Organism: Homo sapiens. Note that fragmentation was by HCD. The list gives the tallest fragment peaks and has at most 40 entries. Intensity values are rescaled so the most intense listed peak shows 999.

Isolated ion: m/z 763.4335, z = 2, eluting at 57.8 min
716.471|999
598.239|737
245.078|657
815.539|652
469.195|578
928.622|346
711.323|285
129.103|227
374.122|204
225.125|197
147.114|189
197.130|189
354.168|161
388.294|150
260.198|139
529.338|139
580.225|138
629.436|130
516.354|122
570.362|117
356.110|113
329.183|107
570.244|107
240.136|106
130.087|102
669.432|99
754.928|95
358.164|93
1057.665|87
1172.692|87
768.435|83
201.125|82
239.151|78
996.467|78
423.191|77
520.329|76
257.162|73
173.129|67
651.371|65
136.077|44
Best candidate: [-17.0265]-QLEDELVSLQKKL
Confidence in the match: 99%
Chemical formula: C68H116N16O23
Calculated mass: 1524.8399 Da
Error: +8.2 ppm
Matched intensity: 84%
Observed mass: 1524.852 Da
Order not shown by the fragments: Q1-L2, K12-L13
Peak labels:
| m/z | ion |
|---|---|
| 173.129 | internal-SL-CO |
| 197.130 | a2+ |
| 201.125 | internal-SL |
| 225.125 | b2+ |
| 245.078 | internal-ED |
| 257.162 | internal-QK |
| 260.198 | y2+ |
| 329.183 | internal-SLQ |
| 354.168 | b3+ |
| 356.110 | internal-EDE-H2O |
| 358.164 | internal-LED |
| 374.122 | internal-EDE |
| 388.294 | y3+ |
| 469.195 | b4+ |
| 516.354 | y4+ |
| 520.329 | y9-H2O++ |
| 529.338 | y9++ |
| 570.244 | a5+ |
| 580.225 | b5-H2O+ |
| 598.239 | b5+ |
| 629.436 | y5+ |
| 651.371 | y11++ |
| 711.323 | b6+ |
| 716.471 | y6+ |
| 815.539 | y7+ |
| 928.622 | y8+ |
| 1057.665 | y9+ |
| 1172.692 | y10+ |